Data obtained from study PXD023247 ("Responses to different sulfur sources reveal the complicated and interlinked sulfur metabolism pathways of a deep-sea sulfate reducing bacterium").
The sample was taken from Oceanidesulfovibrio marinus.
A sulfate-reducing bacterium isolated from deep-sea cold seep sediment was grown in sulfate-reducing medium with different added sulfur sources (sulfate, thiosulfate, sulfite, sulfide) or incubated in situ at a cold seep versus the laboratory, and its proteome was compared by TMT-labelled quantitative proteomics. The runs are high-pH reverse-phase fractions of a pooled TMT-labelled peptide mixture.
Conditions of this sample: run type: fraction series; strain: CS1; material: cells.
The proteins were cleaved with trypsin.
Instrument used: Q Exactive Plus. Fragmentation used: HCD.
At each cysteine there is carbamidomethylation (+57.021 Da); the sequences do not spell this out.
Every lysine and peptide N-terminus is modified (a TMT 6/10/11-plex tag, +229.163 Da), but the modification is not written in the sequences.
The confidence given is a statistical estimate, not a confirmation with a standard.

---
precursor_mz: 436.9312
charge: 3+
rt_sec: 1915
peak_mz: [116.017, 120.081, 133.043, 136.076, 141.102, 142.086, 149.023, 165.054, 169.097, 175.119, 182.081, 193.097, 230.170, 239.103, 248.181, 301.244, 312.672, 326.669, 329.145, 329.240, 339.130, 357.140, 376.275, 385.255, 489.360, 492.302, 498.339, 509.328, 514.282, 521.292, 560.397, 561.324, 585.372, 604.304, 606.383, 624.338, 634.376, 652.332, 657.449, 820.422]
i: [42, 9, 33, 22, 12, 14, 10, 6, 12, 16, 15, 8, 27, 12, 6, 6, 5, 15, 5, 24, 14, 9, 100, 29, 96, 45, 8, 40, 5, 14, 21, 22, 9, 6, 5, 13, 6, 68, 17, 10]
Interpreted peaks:
376.28,y1+
489.36,y2+
652.33,b3+
492.30,b2+
133.04,immonium C(cam)
230.17,intact tag
329.24,b1+
136.08,immonium Y
560.40,y3+
657.45,y4+
624.34,a3+
141.10,int(PA-CO)
169.10,int(PA)
820.42,b5+
301.24,a1+
Hits:
#1 VYCPALK, 99%
Molecular formula: C55[13C]8H103N11[15N]2O14S
Precursor mass error: +3.1 ppm
Matched intensity: 61%
Cleavages seen: 6 of 6
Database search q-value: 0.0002